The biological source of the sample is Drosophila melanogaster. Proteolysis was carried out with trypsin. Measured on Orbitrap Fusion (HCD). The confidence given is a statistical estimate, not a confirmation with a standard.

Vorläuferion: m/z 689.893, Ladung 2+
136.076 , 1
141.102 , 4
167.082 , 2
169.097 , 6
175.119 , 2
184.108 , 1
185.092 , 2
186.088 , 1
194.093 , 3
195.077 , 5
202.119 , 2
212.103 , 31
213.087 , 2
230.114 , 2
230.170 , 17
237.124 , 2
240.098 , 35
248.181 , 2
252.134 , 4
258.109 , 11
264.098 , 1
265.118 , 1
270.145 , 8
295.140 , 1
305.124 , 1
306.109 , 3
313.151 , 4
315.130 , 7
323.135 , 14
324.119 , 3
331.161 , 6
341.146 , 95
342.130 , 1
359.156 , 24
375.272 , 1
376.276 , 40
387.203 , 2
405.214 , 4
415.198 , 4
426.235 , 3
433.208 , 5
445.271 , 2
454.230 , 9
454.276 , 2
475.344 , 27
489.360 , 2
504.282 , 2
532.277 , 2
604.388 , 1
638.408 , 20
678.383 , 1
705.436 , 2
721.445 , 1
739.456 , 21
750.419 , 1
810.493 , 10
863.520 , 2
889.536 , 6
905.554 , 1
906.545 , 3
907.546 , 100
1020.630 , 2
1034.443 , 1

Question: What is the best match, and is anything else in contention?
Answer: (+42.01)-SQTLPATYVK(+229.16)
Chance of being right: 99%

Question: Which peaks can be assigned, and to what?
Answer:
136.076	immonium Y
141.102	int. PA-CO
169.097	int. PA
230.114	a2
230.170	intact tag
237.124	int. TY-CO
240.098	b2-H2O
252.134	int. PAT-H2O
258.109	b2
265.118	int. TY
270.145	int. PAT
331.161	a3
341.146	b3-H2O
342.130	b3-NH3
359.156	b3
376.276	y1
433.208	int. PATY
445.271	y6-H2O++
454.230	b4-H2O
454.276	y6++
475.344	y2
532.277	int. PATYV
638.408	y3
721.445	y4-H2O
739.456	y4
810.493	y5
889.536	y6-H2O
907.546	y6
1020.630	y7

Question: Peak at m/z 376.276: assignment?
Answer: The peak at m/z 376.276 is the ion y1, which here means the last residue (K), charge 1+.

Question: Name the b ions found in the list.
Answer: b2 and b3.

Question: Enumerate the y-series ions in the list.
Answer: y1, y2, y3, y4, y5, y6 and y7.